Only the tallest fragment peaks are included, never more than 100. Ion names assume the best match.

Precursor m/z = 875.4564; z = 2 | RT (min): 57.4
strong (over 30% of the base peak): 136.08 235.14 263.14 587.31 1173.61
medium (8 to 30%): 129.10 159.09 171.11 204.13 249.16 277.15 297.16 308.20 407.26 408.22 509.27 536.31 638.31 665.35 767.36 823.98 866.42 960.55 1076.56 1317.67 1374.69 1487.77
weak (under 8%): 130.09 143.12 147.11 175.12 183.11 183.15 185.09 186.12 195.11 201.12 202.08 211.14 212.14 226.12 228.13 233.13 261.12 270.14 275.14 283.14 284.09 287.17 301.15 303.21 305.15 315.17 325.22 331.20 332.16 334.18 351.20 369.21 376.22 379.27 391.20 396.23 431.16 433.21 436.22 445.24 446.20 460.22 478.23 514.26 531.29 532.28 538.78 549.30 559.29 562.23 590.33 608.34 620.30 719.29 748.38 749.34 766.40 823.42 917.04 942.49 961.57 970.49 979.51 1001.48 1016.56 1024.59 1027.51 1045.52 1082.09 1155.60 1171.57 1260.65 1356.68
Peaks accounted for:
* 147.11 = y1 +K
* 204.13 = y2 +G
* 351.20 = y3 +F
* 408.22 = y4 +G
* 509.27 = y5 +T
* 638.31 = y6 +E
* 767.36 = y7 +E
* 866.42 = y8 +V
* 979.51 = y9 +L
* 1076.56 = y10 +P
* 538.78 = y10^2
* 1173.61 = y11 +P
* 587.31 = y11^2
* 1260.65 = y12 +S
* 1317.67 = y13 +G
* 1374.69 = y14 +G
* 1487.77 = y15 +L
* 263.14 = b2 +VY
* 376.22 = b3 +L
* 129.10 = y1-H2O
* 130.09 = y1-NH3
* 186.12 = y2-H2O
* 334.18 = y3-NH3
* 391.20 = y4-NH3
* 620.30 = y6-H2O
* 749.34 = y7-H2O
* 1155.60 = y11-H2O
* 1356.68 = y14-H2O
* 559.29 = b6-H2O
* 235.14 = a2
* 143.12 = int(LG-CO)
* 171.11 = int(LG)
* 183.15 = int(PL-CO)
* 185.09 = int(SP)
* 195.11 = int(PP)
* 202.08 = int(GGS)
* 211.14 = int(PL)
* 228.13 = int(LGG)
* 249.16 = int(YL-CO)
* 277.15 = int(YL)
* 308.20 = int(PPL)
* 315.17 = int(LGGS)
* 407.26 = int(PPLV)
* 536.31 = int(PPLVE)
* 665.35 = int(PPLVEE)
* 136.08 = immonium Y
Rank 1: VYLGGSPPLVEETGFGK (confidence 0.99)
Molecular formula: C81H124N18O25
Theoretical neutral mass: 1748.8985 Da
Precursor mass error: -0.1 ppm
Bonds covered: 15 of 16
Protein match: Uncharacterized protein (PHATRDRAFT_42989, B7FQ91)
Residues: 223-239
Residues whose order the peaks leave open: V1-Y2

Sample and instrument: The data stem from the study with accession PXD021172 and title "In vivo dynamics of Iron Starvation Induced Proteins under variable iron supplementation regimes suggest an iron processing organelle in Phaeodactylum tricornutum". The sample was prepared from Phaeodactylum tricornutum. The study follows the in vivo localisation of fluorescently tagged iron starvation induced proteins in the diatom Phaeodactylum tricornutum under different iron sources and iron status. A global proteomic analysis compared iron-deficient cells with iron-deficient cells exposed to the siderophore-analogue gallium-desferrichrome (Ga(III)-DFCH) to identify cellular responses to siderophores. Sample conditions: material: cells. Proteolysis: trypsin. The peptides were measured on Q Exactive Plus.